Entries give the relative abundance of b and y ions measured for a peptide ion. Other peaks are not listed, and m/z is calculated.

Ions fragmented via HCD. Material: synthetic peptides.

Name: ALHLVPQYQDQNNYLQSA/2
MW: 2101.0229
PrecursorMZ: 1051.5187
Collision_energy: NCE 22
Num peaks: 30
177.087 1 y2
305.146 34 y3
322.187 7 b3
418.230 16 y4
435.271 28 b4
534.340 100 b5
581.293 5 y5
695.336 3 y6
759.451 10 b7
761.376 10 b13(2+)
809.379 4 y7
842.908 40 b14(2+)
899.450 45 b15(2+)
922.515 9 b8
937.437 4 y8
963.479 69 b16(2+)
1006.995 40 b17(2+)
1050.573 11 b9
1052.464 7 y9
1165.600 7 b10
1180.523 5 y10
1293.659 8 b11
1343.586 4 y11
1407.702 7 b12
1521.745 10 b13
1568.698 41 y13
1667.766 3 y14
1684.808 21 b14
1780.850 2 y15
1797.892 26 b15

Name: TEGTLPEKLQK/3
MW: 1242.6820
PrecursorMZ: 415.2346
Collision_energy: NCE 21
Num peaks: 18
147.113 2 y1
231.098 20 b2
258.679 1 y4(2+)
275.171 1 y2
288.119 2 b3
371.727 15 y6(2+)
388.255 1 y3
389.167 1 b4
428.269 5 y7(2+)
478.792 2 y8(2+)
502.251 1 b5
507.303 100 y9(2+)
516.350 1 y4
549.295 1 b10(2+)
571.824 24 y10(2+)
645.393 1 y5
742.446 18 y6
855.530 1 y7

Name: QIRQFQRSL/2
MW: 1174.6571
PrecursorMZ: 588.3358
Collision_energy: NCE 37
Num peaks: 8
132.102 31 y1
219.134 61 y2
375.235 48 y3
522.789 100 b8(2+)
650.362 79 y5
673.378 54 b5
778.421 52 y6
801.437 69 b6

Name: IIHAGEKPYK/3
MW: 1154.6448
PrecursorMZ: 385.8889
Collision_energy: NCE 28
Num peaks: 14
147.113 18 y1
204.118 5 y3(2+)
227.175 7 b2
310.176 8 y2
361.198 3 y6(2+)
364.234 4 b3
396.716 10 y7(2+)
407.229 28 y3
465.246 100 y8(2+)
521.788 41 y9(2+)
535.324 5 y4
621.336 3 b6
721.388 11 y6
792.425 25 y7

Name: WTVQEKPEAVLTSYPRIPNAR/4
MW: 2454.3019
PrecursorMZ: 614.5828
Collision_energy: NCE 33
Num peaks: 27
175.119 5 y1
246.156 1 y2
288.134 13 b2
387.203 2 b3
412.248 4 y7(2+)
457.252 4 y4
493.780 5 y8(2+)
515.261 2 b4
535.269 1 b9(2+)
537.296 12 y9(2+)
561.977 15 y15(3+)
570.336 1 y5
587.820 43 y10(2+)
604.676 10 y16(3+)
644.362 43 y11(2+)
647.690 1 y17(3+)
690.376 10 y18(3+)
693.896 16 y12(2+)
723.399 32 y19(3+)
729.415 22 y13(2+)
757.081 23 y20(3+)
761.071 2 b20(3+)
793.936 13 y14(2+)
842.462 100 y15(2+)
906.510 12 y16(2+)
971.031 12 y17(2+)
1035.061 3 y18(2+)

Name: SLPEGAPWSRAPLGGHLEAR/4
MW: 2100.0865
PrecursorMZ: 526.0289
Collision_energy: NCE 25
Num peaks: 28
175.119 1 y1
201.123 17 b2
246.156 4 y2
298.176 1 b3
313.174 1 y5(2+)
341.685 1 y6(2+)
370.196 1 y7(2+)
375.199 2 y3
421.902 1 y12(3+)
475.264 1 y9(2+)
488.283 4 y4
516.279 13 y14(3+)
539.958 1 y15(3+)
558.966 19 y16(3+)
588.833 1 y11(2+)
601.980 12 y17(3+)
625.320 2 b12(2+)
625.342 2 y5
632.349 2 y12(2+)
634.331 100 y18(3+)
652.330 1 b7
682.363 2 y6
725.389 1 y13(2+)
739.385 2 y7
773.916 11 y14(2+)
809.434 3 y15(2+)
837.945 7 y16(2+)
902.466 3 y17(2+)

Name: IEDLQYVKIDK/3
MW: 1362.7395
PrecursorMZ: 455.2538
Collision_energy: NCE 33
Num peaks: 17
147.113 75 y1
243.134 48 b2
262.140 55 y2
358.161 27 b3
375.224 40 y3
383.229 5 y6(2+)
447.258 36 y7(2+)
503.319 63 y4
503.800 35 y8(2+)
561.314 54 y9(2+)
599.304 5 b5
602.387 48 y5
609.324 5 b10(2+)
625.835 48 y10(2+)
765.451 100 y6
893.509 35 y7
1006.593 8 y8

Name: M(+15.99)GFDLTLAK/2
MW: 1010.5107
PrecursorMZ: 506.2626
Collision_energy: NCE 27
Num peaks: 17
147.113 36 y1
205.064 44 b2
218.150 45 y2
273.186 1 y5(2+)
331.234 26 y3
352.133 36 b3
404.234 8 y7(2+)
432.282 45 y4
432.745 1 y8(2+)
467.159 14 b4
545.366 42 y5
580.244 4 b5
660.393 100 y6
681.291 4 b6
794.375 3 b7
807.461 49 y7
864.483 60 y8

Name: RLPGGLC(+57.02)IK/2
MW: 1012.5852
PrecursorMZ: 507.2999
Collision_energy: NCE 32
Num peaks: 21
147.113 100 y1
241.148 2 b5(2+)
260.197 45 y2
270.192 25 b2
297.690 19 b6(2+)
367.245 1 b3
372.707 8 y7(2+)
377.705 25 b7(2+)
420.228 22 y3
424.267 4 b4
429.249 1 y8(2+)
434.247 2 b8(2+)
481.288 37 b5
533.312 2 y4
590.333 2 y5
594.372 99 b6
647.354 4 y6
744.407 24 y7
754.403 98 b7
857.491 7 y8
867.487 32 b8

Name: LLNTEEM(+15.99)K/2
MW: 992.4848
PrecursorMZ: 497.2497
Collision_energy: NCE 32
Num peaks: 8
147.113 37 y1
227.175 40 b2
294.148 12 y2
423.191 12 y3
552.233 12 y4
653.281 25 y5
767.324 100 y6
880.408 21 y7

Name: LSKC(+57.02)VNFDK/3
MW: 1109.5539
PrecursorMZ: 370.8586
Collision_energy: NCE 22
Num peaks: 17
147.113 5 y1
201.123 3 b2
205.108 1 y3(2+)
262.140 3 y2
294.662 1 b5(2+)
351.684 1 b6(2+)
391.679 1 y6(2+)
409.208 7 y3
455.726 15 y7(2+)
482.731 1 b8(2+)
489.249 1 b4
499.242 100 y8(2+)
523.251 8 y4
588.317 1 b5
622.320 5 y5
702.360 1 b6
782.350 17 y6

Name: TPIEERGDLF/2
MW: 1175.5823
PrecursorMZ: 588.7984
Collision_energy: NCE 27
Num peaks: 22
166.086 19 y1
199.108 17 b2
279.170 5 y2
312.192 9 b3
363.693 1 b6(2+)
433.206 1 y7(2+)
441.234 5 b4
449.717 22 b8(2+)
451.219 1 y4
489.748 7 y8(2+)
506.259 21 b9(2+)
538.275 100 y9(2+)
570.277 1 b5
607.320 4 y5
726.378 1 b6
736.362 14 y6
783.400 1 b7
865.405 44 y7
898.427 10 b8
978.489 38 y8
1011.511 11 b9
1075.542 8 y9

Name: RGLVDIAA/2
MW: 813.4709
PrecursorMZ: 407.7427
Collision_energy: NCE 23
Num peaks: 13
161.092 22 y2
213.645 1 b4(2+)
214.130 1 b2
271.158 2 b5(2+)
274.176 1 y3
327.214 1 b3
327.700 1 b6(2+)
363.219 1 b7(2+)
389.203 1 y4
426.282 3 b4
541.309 100 b5
654.393 82 b6
725.430 18 b7